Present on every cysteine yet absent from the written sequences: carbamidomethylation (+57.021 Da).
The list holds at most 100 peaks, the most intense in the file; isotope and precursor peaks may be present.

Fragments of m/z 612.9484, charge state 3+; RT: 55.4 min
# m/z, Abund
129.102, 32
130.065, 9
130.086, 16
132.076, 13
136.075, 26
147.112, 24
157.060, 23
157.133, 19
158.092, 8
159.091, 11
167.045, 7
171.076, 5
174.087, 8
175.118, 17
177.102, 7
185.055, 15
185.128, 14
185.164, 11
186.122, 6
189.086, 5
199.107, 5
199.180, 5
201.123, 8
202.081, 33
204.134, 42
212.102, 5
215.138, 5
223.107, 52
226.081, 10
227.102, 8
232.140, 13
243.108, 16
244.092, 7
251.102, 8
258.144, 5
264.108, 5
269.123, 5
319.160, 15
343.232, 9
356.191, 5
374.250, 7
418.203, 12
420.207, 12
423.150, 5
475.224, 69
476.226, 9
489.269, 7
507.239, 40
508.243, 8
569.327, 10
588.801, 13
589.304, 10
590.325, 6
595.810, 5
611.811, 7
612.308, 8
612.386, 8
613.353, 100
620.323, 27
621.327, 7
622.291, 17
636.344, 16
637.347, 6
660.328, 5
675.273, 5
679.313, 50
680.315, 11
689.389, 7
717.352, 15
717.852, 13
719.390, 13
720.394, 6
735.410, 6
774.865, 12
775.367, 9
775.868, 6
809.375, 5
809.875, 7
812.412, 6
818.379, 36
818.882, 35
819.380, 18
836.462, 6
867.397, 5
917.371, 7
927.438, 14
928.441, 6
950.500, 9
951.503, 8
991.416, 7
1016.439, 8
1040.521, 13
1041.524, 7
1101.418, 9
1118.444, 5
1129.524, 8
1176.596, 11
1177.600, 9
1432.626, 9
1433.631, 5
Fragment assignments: 147.112 y1, 204.134 y2, 319.160 y3, 420.207 y4, 507.239 y5, 620.323 y6, 719.390 y7, 595.810 y10++, 660.328 y11++, 717.352 y12++, 774.865 y13++, 818.379 y14++, 202.081 b2, 1118.444 b9, 129.102 y1-H2O, 130.086 y1-NH3, 186.122 y2-H2O, 809.375 y14-H2O++, 809.875 y14-NH3++, 185.055 b2-NH3, 1101.418 b9-NH3, 174.087 a2, 159.091 W immonium, 508.243 y5 iso1, 621.327 y6 iso1, 717.852 y12++ iso1, 720.394 y7 iso1, 775.367 y13++ iso1, 775.868 y13++ iso2, 818.882 y14++ iso1, 819.380 y14++ iso2
Suggested sequence: SNSDNERWEVISTDGK - 0.99
Formula: C75H117N23O31 | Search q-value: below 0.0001 | Source protein: Envoplakin a (evpla, A0A671YGU6) | Residues: 423-438 | Precursor neutral mass: 1835.823 Da | Order not fixed by the main ion series: S1-N2, R7-E9

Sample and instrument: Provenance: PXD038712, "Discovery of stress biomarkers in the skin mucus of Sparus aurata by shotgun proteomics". The sample derives from Sparus aurata. Recorded for this sample: material: skin mucus; treatment: hypoxia. Digest: trypsin. Which instrument? Q Exactive.